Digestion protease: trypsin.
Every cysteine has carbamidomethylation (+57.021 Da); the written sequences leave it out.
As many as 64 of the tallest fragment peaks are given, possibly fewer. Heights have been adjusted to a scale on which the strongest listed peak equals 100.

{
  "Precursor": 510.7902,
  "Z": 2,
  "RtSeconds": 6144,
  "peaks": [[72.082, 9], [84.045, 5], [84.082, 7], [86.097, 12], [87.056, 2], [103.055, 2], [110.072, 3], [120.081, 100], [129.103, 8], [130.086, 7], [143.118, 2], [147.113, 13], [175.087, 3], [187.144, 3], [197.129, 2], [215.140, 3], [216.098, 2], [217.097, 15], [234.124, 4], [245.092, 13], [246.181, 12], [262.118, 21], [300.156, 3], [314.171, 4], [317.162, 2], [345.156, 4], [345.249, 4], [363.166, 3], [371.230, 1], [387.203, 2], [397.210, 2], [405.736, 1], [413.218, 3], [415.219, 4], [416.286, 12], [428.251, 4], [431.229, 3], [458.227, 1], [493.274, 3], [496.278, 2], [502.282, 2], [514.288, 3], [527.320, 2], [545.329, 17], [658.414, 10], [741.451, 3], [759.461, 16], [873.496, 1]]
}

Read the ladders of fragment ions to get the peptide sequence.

The precursor appears at m/z 510.7902 with charge 2+; its neutral mass is 1019.566 Da.

From a start of water plus a proton (19.018), the y ions read from the C-terminal end:
y1 147.113: +128.095 = K
y2 246.181: +99.068 = V
y3 345.249: +99.068 = V
y4 416.286: +71.037 = A
y5 545.329: +129.043 = E
y6 658.414: +113.085 = L/I
y7 759.461: +101.047 = T
y8 873.496: +114.035 = N
Between the last y ion and the whole peptide (MH+): 147.08 = F

b series | from N-terminus | start H+ (1.007):
b2 262.118: +261.111 = a gap consistent with F + N
b3 363.166: +101.048 = T

Peptide: FNTLEAVVK | calculated mass: 1019.565 Da. These steps cannot tell L from I.

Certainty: very high, 99%
Assigned peaks: 147.113: y1 +K, 246.181: y2 +V, 345.249: y3 +V, 416.286: y4 +A, 545.329: y5 +E, 658.414: y6 +L, 759.461: y7 +T, 873.496: y8 +N, 262.118: b2 +FN, 363.166: b3 +T, 129.103: y1-18, 130.086: y1-17, 527.320: y5-18, 741.451: y7-18, 371.230: y7-18^2, 428.251: y8-18^2, 245.092: b2-17, 345.156: b3-18, 234.124: a2, 502.282: p-17^2, 187.144: internal TL-28, 197.129: internal TL-18, 215.140: internal TL, 216.098: internal NT, 300.156: internal EAV, 314.171: internal LEA, 415.219: internal TLEA, 458.227: internal NTLE, 72.082: Imm-V, 84.045: Imm-E-18, 84.082: Imm-K-17, 86.097: Imm-L/I, 87.056: Imm-N, 120.081: Imm-F